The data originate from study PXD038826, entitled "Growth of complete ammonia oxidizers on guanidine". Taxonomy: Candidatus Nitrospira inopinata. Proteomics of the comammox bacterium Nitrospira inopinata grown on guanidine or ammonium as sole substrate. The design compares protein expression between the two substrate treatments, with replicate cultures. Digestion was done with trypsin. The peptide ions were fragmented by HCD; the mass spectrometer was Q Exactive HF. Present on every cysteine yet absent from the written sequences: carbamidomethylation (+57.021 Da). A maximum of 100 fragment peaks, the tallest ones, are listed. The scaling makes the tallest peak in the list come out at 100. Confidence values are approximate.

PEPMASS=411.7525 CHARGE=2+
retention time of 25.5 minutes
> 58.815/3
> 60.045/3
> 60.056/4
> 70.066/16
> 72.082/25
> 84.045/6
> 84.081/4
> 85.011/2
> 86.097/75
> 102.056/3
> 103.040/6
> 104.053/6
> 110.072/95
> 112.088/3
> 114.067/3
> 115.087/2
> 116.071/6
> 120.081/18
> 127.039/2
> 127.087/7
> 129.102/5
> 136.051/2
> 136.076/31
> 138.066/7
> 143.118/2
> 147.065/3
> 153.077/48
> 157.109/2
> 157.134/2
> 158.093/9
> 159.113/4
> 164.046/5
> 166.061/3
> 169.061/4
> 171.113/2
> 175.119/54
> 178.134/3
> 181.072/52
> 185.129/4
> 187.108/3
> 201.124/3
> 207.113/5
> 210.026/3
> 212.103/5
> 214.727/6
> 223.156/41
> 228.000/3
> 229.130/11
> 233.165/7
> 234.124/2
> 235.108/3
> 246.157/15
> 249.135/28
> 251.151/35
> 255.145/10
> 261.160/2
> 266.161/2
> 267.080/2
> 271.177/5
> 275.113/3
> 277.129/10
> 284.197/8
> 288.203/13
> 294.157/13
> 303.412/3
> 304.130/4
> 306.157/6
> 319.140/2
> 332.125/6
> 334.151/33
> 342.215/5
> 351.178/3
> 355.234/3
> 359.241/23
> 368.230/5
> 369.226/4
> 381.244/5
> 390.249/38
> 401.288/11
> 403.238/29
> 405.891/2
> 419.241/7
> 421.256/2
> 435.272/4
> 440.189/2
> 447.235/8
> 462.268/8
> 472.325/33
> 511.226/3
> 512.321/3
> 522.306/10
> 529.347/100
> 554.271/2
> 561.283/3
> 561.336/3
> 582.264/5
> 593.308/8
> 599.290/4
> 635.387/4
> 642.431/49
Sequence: (carb)-HLGLIAR
Chance of being right: 0.85
Elemental formula: C36H63N13O9
Precursor error: +4.0 ppm
Share of listed intensity explained: 53%
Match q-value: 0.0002
Protein's organism: Candidatus Nitrospira
Measured neutral mass: 821.490 Da
Stretches of unproven order: none
Marked peaks: y5 (529.347) | imm H (110.072) | imm L/I (86.097) | y1 (175.119) | b1 (181.072) | y6 (642.431) | a1 (153.077) | y4 (472.325) | prec-NH3++ (403.238) | y3 (359.241) | y2 (246.157) | b2 (294.157) | y2-NH3 (229.130) | y1-NH3 (158.093) | internal LGL (284.197) | y3-NH3 (342.215) | internal IA (185.129) | imm R-NH3 (112.088) | internal GLIA (355.234) | y5-NH3 (512.321) | b3 (351.178) | internal LG-CO (143.118) | y1-H2O (157.109) | internal IA-CO (157.134) | a2 (266.161) | internal LG (171.113)